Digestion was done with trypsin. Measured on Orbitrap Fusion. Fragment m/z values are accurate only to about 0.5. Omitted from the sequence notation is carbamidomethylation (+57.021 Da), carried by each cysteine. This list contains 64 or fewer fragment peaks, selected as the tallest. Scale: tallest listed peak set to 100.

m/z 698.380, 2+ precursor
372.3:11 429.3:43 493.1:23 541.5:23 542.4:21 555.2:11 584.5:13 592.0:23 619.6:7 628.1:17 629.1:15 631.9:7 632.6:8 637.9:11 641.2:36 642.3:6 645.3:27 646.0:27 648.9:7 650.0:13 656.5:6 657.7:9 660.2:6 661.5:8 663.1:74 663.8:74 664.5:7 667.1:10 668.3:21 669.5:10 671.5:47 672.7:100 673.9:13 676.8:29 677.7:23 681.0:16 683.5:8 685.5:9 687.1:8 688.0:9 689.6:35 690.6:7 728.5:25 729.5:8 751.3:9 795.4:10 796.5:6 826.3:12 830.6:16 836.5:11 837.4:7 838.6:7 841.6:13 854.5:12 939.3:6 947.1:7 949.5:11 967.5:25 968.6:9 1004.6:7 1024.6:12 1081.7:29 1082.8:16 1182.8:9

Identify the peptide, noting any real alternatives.
LDYYLSVIGPQK (0.99)

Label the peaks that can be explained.
372.3 y3; 429.3 y4; 542.4 y5; 555.2 b4; 584.5 y10²⁺; 641.2 y6; 642.3 y6 iso1; 668.3 b5; 669.5 b5 iso1; 689.6 precursor-H2O²⁺; 728.5 y7; 729.5 y7 iso1; 836.5 b7-H2O; 837.4 b7-H2O iso1; 841.6 y8; 854.5 b7; 949.5 b8-H2O; 967.5 b8; 968.6 b8 iso1; 1004.6 y9; 1024.6 b9

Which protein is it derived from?
Corrinoid adenosyltransferase (B2M23_06185, A0AAC9QSY6), residues 98 to 109; number of other genes with the same peptide: 1.

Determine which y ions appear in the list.
y3, y4, y5, y6, y7, y8, y9 and y10.